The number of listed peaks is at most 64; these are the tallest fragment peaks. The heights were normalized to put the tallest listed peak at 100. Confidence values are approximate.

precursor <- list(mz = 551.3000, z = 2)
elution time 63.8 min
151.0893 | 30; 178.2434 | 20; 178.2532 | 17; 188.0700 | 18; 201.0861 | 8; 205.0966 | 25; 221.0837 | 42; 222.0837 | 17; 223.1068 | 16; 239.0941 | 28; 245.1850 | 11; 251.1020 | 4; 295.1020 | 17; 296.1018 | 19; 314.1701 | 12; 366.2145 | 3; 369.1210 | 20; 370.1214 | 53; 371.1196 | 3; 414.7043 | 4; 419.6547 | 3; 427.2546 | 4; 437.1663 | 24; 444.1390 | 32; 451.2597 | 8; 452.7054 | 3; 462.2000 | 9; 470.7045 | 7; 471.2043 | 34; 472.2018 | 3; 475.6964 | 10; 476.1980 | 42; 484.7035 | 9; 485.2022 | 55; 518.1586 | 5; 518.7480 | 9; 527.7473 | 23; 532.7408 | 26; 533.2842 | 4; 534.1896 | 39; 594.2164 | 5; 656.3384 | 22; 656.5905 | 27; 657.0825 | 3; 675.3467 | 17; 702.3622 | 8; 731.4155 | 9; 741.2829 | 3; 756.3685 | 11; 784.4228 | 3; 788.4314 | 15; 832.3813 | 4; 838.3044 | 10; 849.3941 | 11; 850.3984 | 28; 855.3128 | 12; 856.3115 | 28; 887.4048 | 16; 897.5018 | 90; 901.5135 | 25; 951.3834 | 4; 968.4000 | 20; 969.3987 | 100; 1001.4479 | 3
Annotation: b8 897.5018, y7 901.5135, y1 205.0966, y5 675.3467, y6 788.4314, b3 314.1701, y7(2+) 451.2597, b2 201.0861, b4 427.2546, b7 784.4228
Leading candidate: AEIIKNDLW (99%)
Mods: none; Mass error: -1.1 ppm; Matched intensity: 17%; Bond coverage: 5 of 8; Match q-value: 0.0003; Species: Homo sapiens; Order taken from the database: A1-E2, K5-D7

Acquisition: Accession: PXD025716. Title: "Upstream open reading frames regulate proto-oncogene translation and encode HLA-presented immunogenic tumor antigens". The biological material was derived from Homo sapiens. Sample conditions: material: CD34-enriched hematopoietic progenitor cells from mobilized blood; clinical group: benign (no hematological malignancy); extract: HLA class I peptides (W6/32 immunoaffinity); method: nano-LC-MS/MS, Orbitrap Fusion Lumos, CID, positive. Data were acquired on peptides that had not been treated with a protease. The fragments were produced by CID.